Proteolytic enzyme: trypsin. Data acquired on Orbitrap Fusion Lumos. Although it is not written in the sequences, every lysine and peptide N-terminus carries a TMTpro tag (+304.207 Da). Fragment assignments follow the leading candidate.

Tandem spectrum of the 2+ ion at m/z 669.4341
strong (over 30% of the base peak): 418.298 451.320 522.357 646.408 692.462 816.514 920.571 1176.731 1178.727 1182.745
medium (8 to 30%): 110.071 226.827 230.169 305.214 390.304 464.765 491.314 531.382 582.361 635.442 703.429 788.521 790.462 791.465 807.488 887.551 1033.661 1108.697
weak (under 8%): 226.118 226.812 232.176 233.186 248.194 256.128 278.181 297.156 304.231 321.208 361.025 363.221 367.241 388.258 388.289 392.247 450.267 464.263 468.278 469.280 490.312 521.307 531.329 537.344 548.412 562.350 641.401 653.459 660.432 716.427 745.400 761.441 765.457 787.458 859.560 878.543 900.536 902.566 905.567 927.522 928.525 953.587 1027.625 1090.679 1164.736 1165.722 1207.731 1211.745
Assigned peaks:
y1 +K	451.32
y2 +A	522.36
y3 +L	635.44
y4 +G	692.46
y5 +D	807.49
y6 +L	920.57
b1 +L	418.30
b2 +L	531.38
b3 +D	646.41
b4 +G	703.43
b5 +L	816.51
b6 +A	887.55
y5-NH3	790.46
y6-H2O	902.57
a1	390.30
a5	788.52
a6	859.56
prec-H2O++	660.43
whole tag	305.21
Best match: LLDGLAK (prob. 0.99)
Chemical formula: C49[13C]14H110N10[15N]4O16
Bond coverage: 6 of 6
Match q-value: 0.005
Measured neutral mass: 1336.854 Da
Stretches of unproven order: none